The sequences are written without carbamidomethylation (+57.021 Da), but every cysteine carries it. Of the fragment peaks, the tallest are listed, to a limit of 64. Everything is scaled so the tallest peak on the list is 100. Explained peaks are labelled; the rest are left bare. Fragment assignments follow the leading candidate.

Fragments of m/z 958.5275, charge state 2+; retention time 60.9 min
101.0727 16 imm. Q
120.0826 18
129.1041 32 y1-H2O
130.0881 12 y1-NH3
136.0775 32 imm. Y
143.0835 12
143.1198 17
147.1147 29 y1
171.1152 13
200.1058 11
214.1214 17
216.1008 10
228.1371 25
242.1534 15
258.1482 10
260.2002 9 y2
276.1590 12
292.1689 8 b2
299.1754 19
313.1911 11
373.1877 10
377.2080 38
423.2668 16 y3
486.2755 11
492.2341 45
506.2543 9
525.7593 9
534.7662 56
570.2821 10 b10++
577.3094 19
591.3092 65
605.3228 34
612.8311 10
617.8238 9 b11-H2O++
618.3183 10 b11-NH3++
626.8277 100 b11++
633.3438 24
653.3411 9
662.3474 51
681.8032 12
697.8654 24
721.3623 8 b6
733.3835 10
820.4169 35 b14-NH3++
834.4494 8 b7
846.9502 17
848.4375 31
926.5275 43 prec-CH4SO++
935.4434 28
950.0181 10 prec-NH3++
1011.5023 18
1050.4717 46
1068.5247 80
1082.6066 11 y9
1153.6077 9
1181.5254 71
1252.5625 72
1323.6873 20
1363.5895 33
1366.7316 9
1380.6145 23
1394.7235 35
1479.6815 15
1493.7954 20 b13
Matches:
- KYTAQEISAM(+15.99)ILQYLK 0.99
Precursor mass error: +14.6 ppm | Backbone bonds with an ion: 8 of 15 | Protein: Chaperone protein DnaK (dnaK, A0AAW9JWT8) | Taxon: Carnobacterium maltaromaticum | Precursor neutral mass: 1915.040 Da | Order not fixed by the main ion series: K1-Y2, T3-E6, S8-M10, L12-Q13
Another precursor seems to contribute: RTDLFSQYGIAAAVQAMDDSQLDTEK (3+), giving y2 (276.16), b3 (373.19), y3 (377.21), b4 (486.28), y4 (492.23), y5 (605.32), b5 (633.34), y6 (733.38), b7 (848.44), y8 (935.44), b8 (1011.50), y9 (1050.47), b9 (1068.52), y11 (1252.56), b12 (1323.69), y12 (1380.61), b13 (1394.72), y13 (1479.68)

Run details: Recorded for this sample: material: bacterial cells; medium: meat simulation medium; time: exponential growth phase. Proteins were cut into peptides with trypsin. Which instrument and fragmentation? Q Exactive HF-X and HCD.